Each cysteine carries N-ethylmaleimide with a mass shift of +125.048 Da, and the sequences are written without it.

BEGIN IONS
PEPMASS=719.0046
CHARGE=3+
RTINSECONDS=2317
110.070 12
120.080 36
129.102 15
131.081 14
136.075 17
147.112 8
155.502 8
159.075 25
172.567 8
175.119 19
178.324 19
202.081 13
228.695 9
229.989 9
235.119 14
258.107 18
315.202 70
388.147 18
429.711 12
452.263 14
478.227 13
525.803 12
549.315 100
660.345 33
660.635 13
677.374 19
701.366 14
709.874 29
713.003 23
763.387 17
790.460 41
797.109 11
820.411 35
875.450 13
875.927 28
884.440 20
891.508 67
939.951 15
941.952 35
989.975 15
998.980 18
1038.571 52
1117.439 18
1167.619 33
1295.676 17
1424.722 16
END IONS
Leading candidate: ASNDQNTEQEFTIQPHPAK
Posterior probability: 99%
PTMs: none; Molecular formula: C91H139N27O34; Intensity explained: 79%; Bonds covered: 16 of 18
Marked peaks:
110.070	imm H
120.080	imm F
129.102	y1-H2O+
131.081	a2+
147.112	y1+
159.075	b2+
202.081	internal-SN
235.119	internal-PH
258.107	internal-EQ
315.202	y3+
388.147	b4+
452.263	y4+
549.315	y5+
660.345	y6-NH3+
677.374	y6+
713.003	p-H2O+++
763.387	y13++
790.460	y7+
820.411	y14++
875.927	y15-NH3++
884.440	y15++
891.508	y8+
941.952	y16++
989.975	y17-H2O++
998.980	y17++
1038.571	y9+
1117.439	b10+
1167.619	y10+
1295.676	y11+
1424.722	y12+

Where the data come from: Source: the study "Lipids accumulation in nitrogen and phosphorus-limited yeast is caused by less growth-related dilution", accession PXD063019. The study covers Yarrowia lipolytica and Rhodotorula toruloides. Conditions of this sample: strain: IFO0880; material: cells; method: label-free data-dependent acquisition, Orbitrap Fusion Lumos. Enzyme: trypsin. Fragmentation mode: HCD.